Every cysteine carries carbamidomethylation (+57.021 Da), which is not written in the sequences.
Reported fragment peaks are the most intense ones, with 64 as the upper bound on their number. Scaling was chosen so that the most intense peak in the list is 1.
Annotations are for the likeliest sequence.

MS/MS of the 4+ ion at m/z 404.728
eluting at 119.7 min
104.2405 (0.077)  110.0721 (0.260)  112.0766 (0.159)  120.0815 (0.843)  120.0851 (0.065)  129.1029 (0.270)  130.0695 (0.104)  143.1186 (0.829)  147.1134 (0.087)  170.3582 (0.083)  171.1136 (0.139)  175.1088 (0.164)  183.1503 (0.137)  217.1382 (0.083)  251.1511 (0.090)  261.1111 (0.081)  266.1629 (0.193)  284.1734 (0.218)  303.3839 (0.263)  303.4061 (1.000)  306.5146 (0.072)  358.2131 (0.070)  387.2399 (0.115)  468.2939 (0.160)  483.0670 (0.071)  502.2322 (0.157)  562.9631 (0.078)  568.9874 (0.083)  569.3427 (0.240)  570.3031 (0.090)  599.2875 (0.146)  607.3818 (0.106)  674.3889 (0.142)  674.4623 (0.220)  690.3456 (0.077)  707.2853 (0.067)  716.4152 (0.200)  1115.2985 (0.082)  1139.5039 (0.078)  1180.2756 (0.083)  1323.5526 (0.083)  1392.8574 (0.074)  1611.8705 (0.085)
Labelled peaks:
  110.0721 Imm-H
  120.0815 Imm-F
  129.1029 y1-H2O
  143.1186 a2
  147.1134 y1
  171.1136 b2
  266.1629 y2-H2O
  284.1734 y2
  358.2131 int(FPL)
  468.2939 y4
  569.3427 y5
  690.3456 b6
  716.4152 y6
Proposed sequence: GLEDKFPLFTAIHK, 0.99
Elemental formula: C77H118N18O20
Theoretical neutral mass: 1614.8770 Da
Backbone bonds with an ion: 7 of 13
Order not fixed by the main ion series: G1-L2, E3-F6, P7-L8, A11-I12

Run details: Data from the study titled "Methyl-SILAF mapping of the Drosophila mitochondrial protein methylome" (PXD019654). The sample was obtained from Drosophila melanogaster. Protease used: trypsin. Fragment ions were generated by HCD.